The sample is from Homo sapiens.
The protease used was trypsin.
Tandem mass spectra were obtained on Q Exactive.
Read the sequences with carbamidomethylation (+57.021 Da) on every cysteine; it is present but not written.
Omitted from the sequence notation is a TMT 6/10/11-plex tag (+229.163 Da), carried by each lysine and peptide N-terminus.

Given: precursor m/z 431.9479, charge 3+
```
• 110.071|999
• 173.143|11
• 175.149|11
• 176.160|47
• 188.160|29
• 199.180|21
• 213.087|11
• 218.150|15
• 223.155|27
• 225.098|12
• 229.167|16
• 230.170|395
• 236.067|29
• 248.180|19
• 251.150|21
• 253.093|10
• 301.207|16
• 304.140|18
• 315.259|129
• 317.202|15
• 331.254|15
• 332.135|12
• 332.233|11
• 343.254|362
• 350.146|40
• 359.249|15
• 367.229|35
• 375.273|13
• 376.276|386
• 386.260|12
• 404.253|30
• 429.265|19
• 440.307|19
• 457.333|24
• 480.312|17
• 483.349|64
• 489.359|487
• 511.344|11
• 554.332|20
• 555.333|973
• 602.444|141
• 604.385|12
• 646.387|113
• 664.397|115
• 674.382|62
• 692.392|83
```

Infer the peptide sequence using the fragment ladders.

Given a precursor m/z of 431.9479 and a charge of 3+, the neutral mass equals 1292.822 Da.

The y-ion series, read from the C-terminus, with a start of 19.018 (water plus a proton):
y1 376.276: +357.258 = K(+229.16)
y2 489.359: +113.083 = L/I
y3 602.444: +113.085 = L/I
The last y ion falls 691.39 short of MH+, which corresponds to a gap, not read here

b ladder (N-terminus first), start = proton (1.007):
b1 343.254: +342.247 = L/I with the terminal +229.16
b2 440.307: +97.053 = P
b3 555.333: +115.026 = D
b4 692.392: +137.059 = H
Last b -> MH+ - H2O (whole peptide): 583.43 = a gap, not read here

Peptide: LPDHLIK | calculated mass: 1292.822 Da. These steps cannot tell L from I.

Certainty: 99%
Labelled peaks: y1 376.276, y2 489.359, y3 602.444, b1 343.254, b2 440.307, b3 555.333, b4 692.392, y1-NH3 359.249, b4-H2O 674.382, a1 315.259, a4 664.397, int. PD 213.087, int. HL-CO 223.155, int. DH-CO 225.098, int. HL 251.150, int. DH 253.093, int. PDH 350.146, immonium H 110.071, cleaved tag 230.170